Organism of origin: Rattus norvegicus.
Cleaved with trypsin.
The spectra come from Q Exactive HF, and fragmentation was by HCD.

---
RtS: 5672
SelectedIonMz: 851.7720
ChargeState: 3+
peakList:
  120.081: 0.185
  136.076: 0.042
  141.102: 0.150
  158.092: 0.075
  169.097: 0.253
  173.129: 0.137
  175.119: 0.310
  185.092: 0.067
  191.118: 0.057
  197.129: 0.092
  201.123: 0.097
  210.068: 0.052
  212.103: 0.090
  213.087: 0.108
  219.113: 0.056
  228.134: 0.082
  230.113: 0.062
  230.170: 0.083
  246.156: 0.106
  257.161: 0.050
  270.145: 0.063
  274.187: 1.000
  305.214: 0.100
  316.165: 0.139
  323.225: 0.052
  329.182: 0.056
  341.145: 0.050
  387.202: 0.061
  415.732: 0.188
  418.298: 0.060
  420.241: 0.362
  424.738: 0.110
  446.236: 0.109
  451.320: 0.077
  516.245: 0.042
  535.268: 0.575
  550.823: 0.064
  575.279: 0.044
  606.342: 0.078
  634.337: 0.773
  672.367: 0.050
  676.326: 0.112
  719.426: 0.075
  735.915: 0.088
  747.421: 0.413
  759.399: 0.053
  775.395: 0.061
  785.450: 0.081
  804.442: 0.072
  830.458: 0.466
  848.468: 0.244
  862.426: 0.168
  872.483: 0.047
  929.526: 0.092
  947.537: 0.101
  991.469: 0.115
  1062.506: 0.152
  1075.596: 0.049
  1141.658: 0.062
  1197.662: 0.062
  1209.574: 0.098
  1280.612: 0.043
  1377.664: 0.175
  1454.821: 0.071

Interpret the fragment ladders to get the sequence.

Precursor m/z 851.7720 at 3+ works out to 2552.294 Da neutral mass.

From a start of water plus a proton (19.018), the y ions read from the C-terminal end:
y1 175.119: +156.101 = R
y2 274.187: +99.068 = V
y4 446.236: +172.049 = a gap that fits D + G (order open)
y5 575.279: +129.043 = E
y6 676.326: +101.047 = T
y7 775.395: +99.069 = V
y8 862.426: +87.031 = S
y9 991.469: +129.043 = E
y10 1062.506: +71.037 = A
y11 1209.574: +147.068 = F
y12 1280.612: +71.038 = A
y13 1377.664: +97.052 = P
MH+ - last y ion: 1175.64 = an unread stretch

The b ions, taken from the N-terminus, build up from a proton (1.007):
b1 420.241: +419.234 = perhaps D, after taking off the terminal +304.21
b2 535.268: +115.027 = D
b3 634.337: +99.069 = V
b4 747.421: +113.084 = L/I
b5 848.468: +101.047 = T
b6 947.537: +99.069 = V
b7 1075.596: +128.059 = Q

The complement of y 1377.664 lies 101.05 from b 1075.596: T

Reading, N- to C-terminus: [419.234 Da]DVLTVQTPAFAESVTE[172.049 Da]VR (unresolved stretches are given as masses). I and L are not distinguished.

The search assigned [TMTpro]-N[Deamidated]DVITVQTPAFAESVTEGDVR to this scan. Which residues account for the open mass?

Gap 419.234 -> [TMTpro]-N[Deamidated] (419.234)
Gap 172.049 -> GD (172.048)
The whole peptide comes to 2552.293 Da, against 2552.294 measured.

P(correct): 0.99
Annotation: imm(F) (120.081), int PA-CO (141.102), y1-NH3 (158.092), int PA (169.097), int TV-CO (173.129), y1 (175.119), int AF-CO (191.118), int TV (201.123), int QT-H2O (212.103), int AF (219.113), int VQ (228.134), int QT (230.113), y2-NH3 (257.161), int TPA (270.145), y2 (274.187), whole tag (305.214), int PAF (316.165), int TVQ (329.182), int PAFA (387.202), b1 (420.241), y4 (446.236), int PAFAE (516.245), b2 (535.268), y5 (575.279), a3 (606.342), b3 (634.337), y6 (676.326), a4 (719.426), b4 (747.421), y7 (775.395), b5-H2O (830.458), b5 (848.468), y8 (862.426), b6-H2O (929.526), b6 (947.537), y9 (991.469), y10 (1062.506), b7 (1075.596), y11 (1209.574), y12 (1280.612), y13 (1377.664)